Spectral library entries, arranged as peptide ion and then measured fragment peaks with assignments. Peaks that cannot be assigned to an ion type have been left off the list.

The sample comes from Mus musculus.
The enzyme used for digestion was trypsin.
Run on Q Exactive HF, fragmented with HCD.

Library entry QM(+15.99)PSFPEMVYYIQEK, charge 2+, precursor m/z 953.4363
120.0807 100 imm. F
129.1020 92 y1-H2O
130.0863 17 y1-NH3
136.0749 53 imm. Y
147.1124 63 y1
212.1029 12 b2-CH4SO
259.0716 18 b2-NH3
276.0998 58 b2
358.1389 14 internal PEM
387.1850 10 y3-NH3
404.2145 14 y3
457.2095 12 internal PEMV
517.2888 15 y4
650.3104 10 y10²⁺
680.3569 19 y5
843.4110 16 y6
942.4846 14 y7
1299.6310 81 y10
1630.7754 42 y13
Reliability: near certain

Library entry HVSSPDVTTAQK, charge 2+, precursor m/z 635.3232
129.1021 62 y1-H2O
130.0860 14 y1-NH3
147.1125 23 y1
172.1078 7 internal AQ-CO
200.1023 14 internal AQ
209.1392 100 a2
213.0869 7 internal PD
237.1338 51 b2
257.1611 10 y2-H2O
258.1423 14 y2-NH3
275.1699 10 y2
312.1549 8 internal PDV
346.2089 8 y3
393.1870 6 b4-H2O
447.2528 13 y4
548.3059 14 y5
623.2795 10 b6
647.3787 5 y6
722.3449 6 b7
823.4047 4 b8
859.4521 15 y8
946.4945 5 y9
995.4849 7 b10
1033.5110 38 y10
1132.5822 11 y11
Reliability: near certain

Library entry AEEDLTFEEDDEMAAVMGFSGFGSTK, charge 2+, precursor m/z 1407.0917
120.0809 17 imm. F
173.0926 18 a2
201.0860 21 b2
445.1519 37 b4
596.3003 13 y6
659.2833 11 b6
683.3337 51 y7
806.3582 11 b7
830.4010 19 y8
887.4205 51 y9
1018.4582 100 y10
1117.5234 46 y11
1188.5684 19 y12
1259.5956 20 y13
1390.6323 16 y14
2007.8021 16 y19
Reliability: near certain

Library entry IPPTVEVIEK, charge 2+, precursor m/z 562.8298
129.1021 57 y1-H2O
130.0862 38 y1-NH3
147.1125 63 y1
183.1490 47 a2
211.1436 29 b2
258.1436 18 y2-H2O
276.1554 16 y2
389.2372 8 y3
427.2185 33 internal PTVE
457.7621 33 y8²⁺
488.3088 12 y4
506.2890 94 y9²⁺
526.2865 31 internal PTVEV
617.3484 9 y5
623.3408 20 internal PPTVEV
639.3732 12 internal PTVEVI
716.4150 13 y6
736.4236 14 b7
817.4688 20 y7
914.5156 100 y8
Reliability: near certain